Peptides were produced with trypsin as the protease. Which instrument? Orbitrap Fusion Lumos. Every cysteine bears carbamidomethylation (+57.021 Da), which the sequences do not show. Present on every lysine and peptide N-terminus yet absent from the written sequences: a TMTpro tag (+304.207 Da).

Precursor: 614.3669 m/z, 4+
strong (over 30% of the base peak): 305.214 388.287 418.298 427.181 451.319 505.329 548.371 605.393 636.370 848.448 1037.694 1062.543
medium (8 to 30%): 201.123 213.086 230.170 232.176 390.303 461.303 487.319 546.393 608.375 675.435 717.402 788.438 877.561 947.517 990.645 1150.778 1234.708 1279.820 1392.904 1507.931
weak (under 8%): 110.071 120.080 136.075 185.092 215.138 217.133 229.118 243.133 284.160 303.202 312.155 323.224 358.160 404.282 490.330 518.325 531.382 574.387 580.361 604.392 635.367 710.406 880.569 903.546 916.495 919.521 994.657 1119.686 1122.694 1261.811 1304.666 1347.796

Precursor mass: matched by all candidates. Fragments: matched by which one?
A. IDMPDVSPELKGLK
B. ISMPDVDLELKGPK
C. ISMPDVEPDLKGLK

The answer is B. Count the b and y ions that match: 4 for A, 16 for B and 7 for C.

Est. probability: 0.99
Marked peaks:
mz,ion
185.092,PD-CO internal
201.123,DL-CO internal
213.086,PD internal
215.138,LE-CO internal
229.118,DL internal
243.133,LE internal
303.202,y3^2+
305.214,intact tag
312.155,PDV internal
358.160,DLE internal
390.303,a1
418.298,b1
427.181,PDVD internal
451.319,y1
487.319,b2-H2O
490.330,KG internal
505.329,b2
546.393,LK internal
548.371,y2
605.393,y3
608.375,a3
636.370,b3
675.435,ELK internal
848.448,b5
919.521,a6
947.517,b6
1037.694,y4
1062.543,b7
1150.778,y5
1261.811,y6-H2O
1279.820,y6
1304.666,b9
1392.904,y7
1507.931,y8